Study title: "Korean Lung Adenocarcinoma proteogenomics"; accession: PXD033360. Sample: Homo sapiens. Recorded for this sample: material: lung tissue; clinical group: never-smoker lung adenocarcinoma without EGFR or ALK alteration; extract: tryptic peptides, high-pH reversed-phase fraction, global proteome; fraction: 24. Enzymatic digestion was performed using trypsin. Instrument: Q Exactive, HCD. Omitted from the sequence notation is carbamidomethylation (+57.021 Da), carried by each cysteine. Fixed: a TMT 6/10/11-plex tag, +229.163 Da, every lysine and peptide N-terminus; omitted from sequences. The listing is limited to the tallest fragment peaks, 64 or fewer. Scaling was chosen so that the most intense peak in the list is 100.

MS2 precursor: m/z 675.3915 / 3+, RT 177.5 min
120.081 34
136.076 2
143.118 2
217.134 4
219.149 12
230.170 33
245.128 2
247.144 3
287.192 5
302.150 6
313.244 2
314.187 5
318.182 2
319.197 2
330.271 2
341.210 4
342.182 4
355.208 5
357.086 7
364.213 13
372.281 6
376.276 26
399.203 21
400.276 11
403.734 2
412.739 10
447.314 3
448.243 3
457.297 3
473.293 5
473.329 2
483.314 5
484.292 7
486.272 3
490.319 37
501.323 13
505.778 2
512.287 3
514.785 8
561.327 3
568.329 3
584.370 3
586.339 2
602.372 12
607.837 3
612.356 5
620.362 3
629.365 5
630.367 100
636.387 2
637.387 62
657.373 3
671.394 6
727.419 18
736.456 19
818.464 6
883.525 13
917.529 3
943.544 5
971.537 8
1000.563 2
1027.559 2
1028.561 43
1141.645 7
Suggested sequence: GITEPPFGIFVFNK
Confidence: firm, 99%
Alternative assignments: none
Modified residues: only the fixed ones | Formula: C93[13C]8H152N18[15N]2O23 | Calculated mass: 2023.1548 Da | Backbone bonds with an ion: 12 of 13 | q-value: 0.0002 | Species: Homo sapiens | Observed mass: 2023.153 Da | Order taken from the database: P6-F7
Peak annotations: 120.081 is imm. F, 217.134 is int. PF-28, 219.149 is int. FV-28, 230.170 is cleaved tag, 245.128 is int. PF, 247.144 is int. FV, 287.192 is b(1), 302.150 is int. PFG, 318.182 is int. FGI, 319.197 is y(3)^2, 342.182 is int. PPF, 372.281 is a(2), 376.276 is y(1), 399.203 is int. PPFG, 400.276 is b(2), 473.293 is y(2)-17, 473.329 is a(3), 483.314 is b(3)-18, 490.319 is y(2), 501.323 is b(3), 512.287 is int. PPFGI, 602.372 is a(4), 612.356 is b(4)-18, 620.362 is y(3)-17, 630.367 is b(4), 637.387 is y(3), 727.419 is b(5), 736.456 is y(4), 883.525 is y(5), 943.544 is a(7), 971.537 is b(7), 1000.563 is a(8), 1028.561 is b(8), 1141.645 is b(9)